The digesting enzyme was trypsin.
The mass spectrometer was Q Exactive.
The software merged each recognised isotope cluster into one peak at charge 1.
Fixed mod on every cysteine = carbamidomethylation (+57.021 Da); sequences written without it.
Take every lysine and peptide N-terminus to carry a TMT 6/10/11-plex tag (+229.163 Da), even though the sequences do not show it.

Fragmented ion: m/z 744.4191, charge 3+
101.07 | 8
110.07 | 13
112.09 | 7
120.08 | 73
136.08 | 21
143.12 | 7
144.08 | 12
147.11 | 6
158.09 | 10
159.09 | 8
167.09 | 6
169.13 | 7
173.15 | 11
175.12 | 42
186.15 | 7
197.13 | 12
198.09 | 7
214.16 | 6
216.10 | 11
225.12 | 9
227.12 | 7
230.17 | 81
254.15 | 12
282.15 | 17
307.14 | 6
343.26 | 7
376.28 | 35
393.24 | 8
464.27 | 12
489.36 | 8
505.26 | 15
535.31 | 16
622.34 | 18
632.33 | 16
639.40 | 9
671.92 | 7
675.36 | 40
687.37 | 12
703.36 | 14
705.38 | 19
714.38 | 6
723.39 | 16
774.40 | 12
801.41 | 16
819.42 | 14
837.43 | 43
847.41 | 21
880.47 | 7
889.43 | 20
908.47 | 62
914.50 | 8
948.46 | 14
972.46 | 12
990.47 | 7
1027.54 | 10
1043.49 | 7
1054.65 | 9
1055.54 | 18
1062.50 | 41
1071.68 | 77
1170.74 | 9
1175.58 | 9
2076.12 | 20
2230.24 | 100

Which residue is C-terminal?
Arginine (R).

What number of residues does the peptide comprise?
Its length is 16 residues.

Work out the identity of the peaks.
  175.12 y1+
  1071.68 y7+
  1170.74 y8+
  671.92 y10++
  632.33 b3+
  703.36 b4+
  774.40 b5+
  889.43 b6+
  990.47 b7+
  158.09 y1-NH3+
  1054.65 y7-NH3+
  972.46 b7-H2O+
  1043.49 b8-H2O+
  112.09 imm(R-NH3)
  159.09 imm(W)
  230.17 tag ion

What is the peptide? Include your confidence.
WTDAADTAVPVTELKR [very high, 99%]

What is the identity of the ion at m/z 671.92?
At m/z 671.92 the ion is y10++, which denotes the last 10 residues (TAVPVTELKR), charge 2+.

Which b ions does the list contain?
b3, b4, b5, b6 and b7.